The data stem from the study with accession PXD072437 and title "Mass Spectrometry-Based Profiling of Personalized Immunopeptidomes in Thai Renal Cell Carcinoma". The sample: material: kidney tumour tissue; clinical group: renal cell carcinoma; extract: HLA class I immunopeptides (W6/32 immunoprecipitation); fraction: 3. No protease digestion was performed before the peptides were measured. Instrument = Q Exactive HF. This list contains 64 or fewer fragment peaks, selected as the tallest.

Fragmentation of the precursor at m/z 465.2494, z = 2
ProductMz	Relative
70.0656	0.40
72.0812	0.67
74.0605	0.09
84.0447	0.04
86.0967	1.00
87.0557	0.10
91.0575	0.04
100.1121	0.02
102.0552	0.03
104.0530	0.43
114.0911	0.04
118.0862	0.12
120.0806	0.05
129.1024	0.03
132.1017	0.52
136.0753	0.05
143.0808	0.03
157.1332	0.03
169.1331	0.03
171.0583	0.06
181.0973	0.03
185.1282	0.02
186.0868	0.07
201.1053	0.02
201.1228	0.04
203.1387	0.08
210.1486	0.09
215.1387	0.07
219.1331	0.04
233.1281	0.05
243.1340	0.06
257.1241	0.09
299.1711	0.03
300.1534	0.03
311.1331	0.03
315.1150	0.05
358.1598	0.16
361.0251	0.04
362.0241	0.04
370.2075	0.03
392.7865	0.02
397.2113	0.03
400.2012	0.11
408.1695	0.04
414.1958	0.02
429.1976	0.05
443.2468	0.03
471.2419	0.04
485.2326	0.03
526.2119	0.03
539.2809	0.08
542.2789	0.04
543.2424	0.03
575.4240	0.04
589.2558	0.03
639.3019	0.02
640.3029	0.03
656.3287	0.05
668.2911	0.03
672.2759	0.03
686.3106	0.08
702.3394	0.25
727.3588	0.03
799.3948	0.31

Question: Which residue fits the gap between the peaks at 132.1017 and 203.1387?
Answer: A residue mass of 71.0371, that of alanine (A), matches the observed gap of 71.0370.

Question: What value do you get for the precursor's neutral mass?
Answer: 928.484 Da [(m/z − 1.00728) × 2].

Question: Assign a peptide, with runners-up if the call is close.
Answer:
* LEDIANAAL	99%

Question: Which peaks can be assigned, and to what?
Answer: 84.0447 [E-18 immonium], 86.0967 [L/I immonium], 87.0557 [N immonium], 102.0552 [E immonium], 114.0911 [y1-18], 132.1017 [y1], 185.1282 [y2-18], 203.1387 [y2], 215.1387 [a2], 243.1340 [b2], 257.1241 [internal ANA], 299.1711 [internal IAN], 300.1534 [internal DIA], 358.1598 [b3], 370.2075 [y4-18], 414.1958 [internal DIAN], 429.1976 [internal EDIA], 443.2468 [a4], 471.2419 [b4], 542.2789 [b5], 639.3019 [b6-17], 656.3287 [b6], 727.3588 [b7]

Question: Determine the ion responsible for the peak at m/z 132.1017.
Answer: The signal at m/z 132.1017 is annotated y1: the last residue (L), charge 1+.